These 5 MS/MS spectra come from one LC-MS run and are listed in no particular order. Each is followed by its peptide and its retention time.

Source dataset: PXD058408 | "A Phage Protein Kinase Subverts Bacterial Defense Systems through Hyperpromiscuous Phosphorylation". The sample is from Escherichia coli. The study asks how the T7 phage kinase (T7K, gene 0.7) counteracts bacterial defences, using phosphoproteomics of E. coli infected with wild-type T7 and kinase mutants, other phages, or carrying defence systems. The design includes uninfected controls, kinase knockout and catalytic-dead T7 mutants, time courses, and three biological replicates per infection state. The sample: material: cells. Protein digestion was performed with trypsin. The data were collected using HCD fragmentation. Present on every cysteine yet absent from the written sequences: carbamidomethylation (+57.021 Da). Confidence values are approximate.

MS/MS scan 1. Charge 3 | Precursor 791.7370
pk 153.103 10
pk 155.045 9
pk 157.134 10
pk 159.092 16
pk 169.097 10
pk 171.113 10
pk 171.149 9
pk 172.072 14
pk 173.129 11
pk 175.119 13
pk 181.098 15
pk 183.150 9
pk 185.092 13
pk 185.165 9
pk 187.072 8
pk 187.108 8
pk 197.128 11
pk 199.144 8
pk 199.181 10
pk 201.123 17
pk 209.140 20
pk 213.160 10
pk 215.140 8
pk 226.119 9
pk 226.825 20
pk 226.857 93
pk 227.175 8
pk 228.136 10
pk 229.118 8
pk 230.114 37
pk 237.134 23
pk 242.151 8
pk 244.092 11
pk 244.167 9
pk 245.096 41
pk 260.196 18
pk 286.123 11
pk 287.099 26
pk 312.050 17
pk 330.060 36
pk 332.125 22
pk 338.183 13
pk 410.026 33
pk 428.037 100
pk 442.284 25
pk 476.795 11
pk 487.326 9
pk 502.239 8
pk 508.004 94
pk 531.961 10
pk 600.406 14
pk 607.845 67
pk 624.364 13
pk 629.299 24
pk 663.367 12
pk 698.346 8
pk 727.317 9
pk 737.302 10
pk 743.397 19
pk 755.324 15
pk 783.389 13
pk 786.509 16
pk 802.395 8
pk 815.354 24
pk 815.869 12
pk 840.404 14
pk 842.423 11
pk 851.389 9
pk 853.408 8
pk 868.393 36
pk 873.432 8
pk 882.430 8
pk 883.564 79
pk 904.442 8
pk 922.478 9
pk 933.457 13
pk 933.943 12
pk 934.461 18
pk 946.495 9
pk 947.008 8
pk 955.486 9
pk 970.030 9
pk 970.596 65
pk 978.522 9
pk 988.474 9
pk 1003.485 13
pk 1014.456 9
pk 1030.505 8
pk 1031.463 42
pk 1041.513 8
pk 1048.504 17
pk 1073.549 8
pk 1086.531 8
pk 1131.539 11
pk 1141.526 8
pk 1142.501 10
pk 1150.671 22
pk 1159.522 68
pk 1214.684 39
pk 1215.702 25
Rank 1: GNDMISHLYQPM[Oxidation]SPSVLNLIK
Estimated probability: 99%
Labelled peaks: {"883.564": "y8+", "1159.522": "b10+", "607.845": "y11++", "970.596": "y9+", "1031.463": "b9+", "1214.684": "y11+", "868.393": "b8+", "287.099": "b3+", "442.284": "y8++", "332.125": "int(PM[Oxidation]S)", "260.196": "y2+", "1048.504": "b19-H2O++", "786.509": "y7+", "755.324": "b7+", "600.406": "y5+", "172.072": "b2+", "840.404": "a8+", "338.183": "int(ISH)", "663.367": "y12-NH3++", "476.795": "y9-H2O++", "1142.501": "b10-NH3+", "737.302": "b7-H2O+", "244.167": "y4++", "487.326": "y4+", "970.030": "y17-NH3++", "727.317": "a7+", "155.045": "b2-NH3+"}
Eluted at 108.7 min

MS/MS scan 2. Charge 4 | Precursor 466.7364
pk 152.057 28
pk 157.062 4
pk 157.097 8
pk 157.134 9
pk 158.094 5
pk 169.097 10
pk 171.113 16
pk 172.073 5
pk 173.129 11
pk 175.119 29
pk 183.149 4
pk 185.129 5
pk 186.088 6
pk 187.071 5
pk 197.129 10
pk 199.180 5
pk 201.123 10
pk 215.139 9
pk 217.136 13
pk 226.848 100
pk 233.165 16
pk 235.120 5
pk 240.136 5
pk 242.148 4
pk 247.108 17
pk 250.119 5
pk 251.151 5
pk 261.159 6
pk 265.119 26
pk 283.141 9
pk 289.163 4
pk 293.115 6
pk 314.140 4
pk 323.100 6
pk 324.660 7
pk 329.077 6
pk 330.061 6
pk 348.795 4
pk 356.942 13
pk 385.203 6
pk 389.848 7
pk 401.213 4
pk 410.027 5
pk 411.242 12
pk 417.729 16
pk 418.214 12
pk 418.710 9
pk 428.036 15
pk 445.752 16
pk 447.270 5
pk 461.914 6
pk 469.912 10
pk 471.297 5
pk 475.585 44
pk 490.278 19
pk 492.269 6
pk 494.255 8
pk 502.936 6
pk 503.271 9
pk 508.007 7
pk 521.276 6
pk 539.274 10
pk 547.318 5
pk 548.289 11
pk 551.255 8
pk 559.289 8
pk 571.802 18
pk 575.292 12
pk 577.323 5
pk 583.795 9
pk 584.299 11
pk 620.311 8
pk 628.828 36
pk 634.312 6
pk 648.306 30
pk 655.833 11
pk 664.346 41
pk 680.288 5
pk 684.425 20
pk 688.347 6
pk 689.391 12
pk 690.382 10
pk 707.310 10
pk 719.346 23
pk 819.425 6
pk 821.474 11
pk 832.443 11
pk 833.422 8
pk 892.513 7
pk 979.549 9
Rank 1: EYFPANYSAHGRPNIK
Estimated probability: 99%
Labelled peaks: {"475.585": "y13+++", "664.346": "y12++", "628.828": "y11++", "265.119": "a2+", "684.425": "y6+", "490.278": "y9++", "571.802": "y10++", "356.942": "y13++++", "411.242": "y7++", "821.474": "y7+", "655.833": "y12-NH3++", "979.549": "y9+", "283.141": "int(PAN)", "620.311": "y11-NH3++", "892.513": "y8+", "293.115": "b2+", "471.297": "y4+"}
Eluted at 48.9 min

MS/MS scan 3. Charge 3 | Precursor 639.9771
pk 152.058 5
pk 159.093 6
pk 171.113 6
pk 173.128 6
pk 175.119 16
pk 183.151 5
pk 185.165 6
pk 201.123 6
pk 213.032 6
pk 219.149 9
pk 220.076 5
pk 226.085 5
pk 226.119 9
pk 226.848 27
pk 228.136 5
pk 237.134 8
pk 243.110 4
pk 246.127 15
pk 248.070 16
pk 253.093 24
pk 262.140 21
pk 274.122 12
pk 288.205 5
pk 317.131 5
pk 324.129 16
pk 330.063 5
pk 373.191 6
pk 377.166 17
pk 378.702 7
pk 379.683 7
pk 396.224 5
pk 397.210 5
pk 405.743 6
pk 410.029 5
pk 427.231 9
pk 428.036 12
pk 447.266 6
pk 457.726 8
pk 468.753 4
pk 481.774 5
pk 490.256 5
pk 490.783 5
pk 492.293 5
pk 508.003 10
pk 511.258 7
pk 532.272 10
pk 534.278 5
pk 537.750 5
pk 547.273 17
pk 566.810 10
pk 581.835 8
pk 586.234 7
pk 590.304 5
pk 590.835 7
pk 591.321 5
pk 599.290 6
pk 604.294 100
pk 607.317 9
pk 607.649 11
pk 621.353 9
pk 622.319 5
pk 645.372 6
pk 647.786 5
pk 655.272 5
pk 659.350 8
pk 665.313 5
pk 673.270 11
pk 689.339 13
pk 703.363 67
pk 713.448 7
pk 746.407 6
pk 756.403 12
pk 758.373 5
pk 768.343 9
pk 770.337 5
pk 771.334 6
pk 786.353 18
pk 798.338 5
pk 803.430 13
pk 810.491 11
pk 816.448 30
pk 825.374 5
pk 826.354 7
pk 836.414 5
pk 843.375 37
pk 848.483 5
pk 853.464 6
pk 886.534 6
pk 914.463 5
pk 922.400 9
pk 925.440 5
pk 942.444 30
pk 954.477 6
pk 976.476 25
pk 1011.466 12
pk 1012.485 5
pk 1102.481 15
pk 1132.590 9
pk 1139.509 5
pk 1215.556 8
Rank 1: GYNHNSIGVCLVGGIDDK
Estimated probability: 99%
Labelled peaks: {"604.294": "y6+", "703.363": "y7+", "843.375": "b8+", "942.444": "b9+", "816.448": "y8+", "976.476": "y9+", "262.140": "y2+", "786.353": "b7+", "377.166": "y3+", "547.273": "y5+", "246.127": "int(CL-CO)", "1102.481": "b10+", "274.122": "int(CL)", "673.270": "b6+", "768.343": "b7-H2O+", "1215.556": "b11+", "586.234": "b5+", "826.354": "b8-NH3+", "171.113": "int(IG)", "201.123": "int(SI)", "373.191": "int(VCL)", "173.128": "int(SI-CO)", "490.256": "y4+", "228.136": "int(GGI)"}
Eluted at 73.8 min

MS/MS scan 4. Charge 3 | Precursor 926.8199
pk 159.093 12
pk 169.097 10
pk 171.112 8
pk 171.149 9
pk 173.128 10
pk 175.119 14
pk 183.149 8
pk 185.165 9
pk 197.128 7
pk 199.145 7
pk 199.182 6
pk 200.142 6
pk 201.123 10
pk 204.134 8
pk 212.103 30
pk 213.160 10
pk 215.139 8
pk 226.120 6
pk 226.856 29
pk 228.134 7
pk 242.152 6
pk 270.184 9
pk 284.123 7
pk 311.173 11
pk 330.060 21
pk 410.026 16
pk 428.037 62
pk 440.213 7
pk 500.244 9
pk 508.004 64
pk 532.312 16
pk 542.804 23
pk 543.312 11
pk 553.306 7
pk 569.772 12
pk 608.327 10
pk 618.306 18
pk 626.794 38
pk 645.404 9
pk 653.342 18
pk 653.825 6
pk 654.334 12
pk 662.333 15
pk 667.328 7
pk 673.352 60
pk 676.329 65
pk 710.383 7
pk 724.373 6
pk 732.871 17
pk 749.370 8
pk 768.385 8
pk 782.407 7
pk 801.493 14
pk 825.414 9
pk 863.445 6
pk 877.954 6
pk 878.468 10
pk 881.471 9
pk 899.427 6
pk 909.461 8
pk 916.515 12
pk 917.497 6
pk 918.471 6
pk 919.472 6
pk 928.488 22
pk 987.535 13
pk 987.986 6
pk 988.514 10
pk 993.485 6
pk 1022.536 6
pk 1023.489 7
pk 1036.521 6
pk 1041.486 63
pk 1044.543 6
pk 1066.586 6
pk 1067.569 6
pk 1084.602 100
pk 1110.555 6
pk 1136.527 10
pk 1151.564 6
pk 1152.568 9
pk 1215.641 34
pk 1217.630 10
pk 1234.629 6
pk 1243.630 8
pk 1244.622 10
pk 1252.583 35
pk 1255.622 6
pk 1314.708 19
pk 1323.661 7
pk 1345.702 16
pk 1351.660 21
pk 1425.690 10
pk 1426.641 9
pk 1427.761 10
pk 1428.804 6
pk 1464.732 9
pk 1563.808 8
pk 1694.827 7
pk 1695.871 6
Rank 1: DEVRPIDTDPNVLVMPADGVISQLGK
Estimated probability: 99%
Labelled peaks: {"1084.602": "y11+", "676.329": "b12++", "1041.486": "b9+", "626.794": "b11++", "1252.583": "b11+", "1215.641": "y12+", "212.103": "int(PN)", "542.804": "y11++", "1351.660": "b12+", "1314.708": "y13+", "732.871": "b13++", "532.312": "y5+", "801.493": "y8+", "987.535": "y10+", "569.772": "b10++", "916.515": "y9+", "311.173": "int(PNV)", "173.128": "int(IS-CO)", "201.123": "int(IS)", "169.097": "int(PA)", "608.327": "y12++", "213.160": "int(VL)", "1464.732": "b13+", "825.414": "b7+", "645.404": "y6+", "270.184": "int(GVI)", "185.165": "int(VL-CO)", "500.244": "b4+", "204.134": "y2+", "171.112": "int(LG)", "1563.808": "b14+", "1023.489": "b9-H2O+", "667.328": "b12-H2O++", "1694.827": "b15+", "284.123": "int(PAD)", "440.213": "int(PADGV)", "710.383": "b6+", "1323.661": "a12+", "782.407": "b14++", "242.152": "int(QL)", "1066.586": "y11-H2O+", "918.471": "y18-NH3++", "1067.569": "y11-NH3+"}
Eluted at 111.8 min

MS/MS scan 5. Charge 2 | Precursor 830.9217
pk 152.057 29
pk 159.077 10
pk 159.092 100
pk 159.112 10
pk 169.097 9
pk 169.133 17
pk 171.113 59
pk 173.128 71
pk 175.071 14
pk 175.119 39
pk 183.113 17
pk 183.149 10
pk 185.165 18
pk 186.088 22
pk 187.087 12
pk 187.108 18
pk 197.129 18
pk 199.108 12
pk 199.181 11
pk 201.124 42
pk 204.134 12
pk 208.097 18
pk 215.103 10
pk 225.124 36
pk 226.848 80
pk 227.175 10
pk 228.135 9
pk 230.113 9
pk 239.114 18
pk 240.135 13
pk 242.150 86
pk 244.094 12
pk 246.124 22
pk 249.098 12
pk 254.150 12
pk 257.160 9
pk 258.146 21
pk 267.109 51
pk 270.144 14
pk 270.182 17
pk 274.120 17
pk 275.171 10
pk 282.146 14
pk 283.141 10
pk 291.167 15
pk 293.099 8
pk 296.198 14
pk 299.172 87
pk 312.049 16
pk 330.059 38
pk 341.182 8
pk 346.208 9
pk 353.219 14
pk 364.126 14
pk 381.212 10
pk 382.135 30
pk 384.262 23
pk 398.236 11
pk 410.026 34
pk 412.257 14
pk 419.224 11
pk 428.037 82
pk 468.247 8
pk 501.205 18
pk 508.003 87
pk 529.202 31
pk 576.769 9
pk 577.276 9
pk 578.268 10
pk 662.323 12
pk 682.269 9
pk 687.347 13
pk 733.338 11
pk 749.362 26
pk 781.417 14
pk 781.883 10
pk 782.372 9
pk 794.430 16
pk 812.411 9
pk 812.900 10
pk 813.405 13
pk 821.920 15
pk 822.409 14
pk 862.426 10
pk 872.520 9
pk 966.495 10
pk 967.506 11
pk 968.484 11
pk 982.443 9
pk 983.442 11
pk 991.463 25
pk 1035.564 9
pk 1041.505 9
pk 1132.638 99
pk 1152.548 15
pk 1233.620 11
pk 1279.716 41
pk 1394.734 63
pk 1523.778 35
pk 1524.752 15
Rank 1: HEDFPYQEILLTR
Estimated probability: 99%
Labelled peaks: {"1132.638": "y9+", "1394.734": "y11+", "267.109": "b2+", "1279.716": "y10+", "175.119": "y1+", "1523.778": "y12+", "529.202": "b4+", "382.135": "b3+", "239.114": "a2+", "821.920": "precursor-H2O++", "364.126": "b3-H2O+", "822.409": "precursor-NH3++", "249.098": "b2-H2O+", "872.520": "y7+"}
Eluted at 95.3 min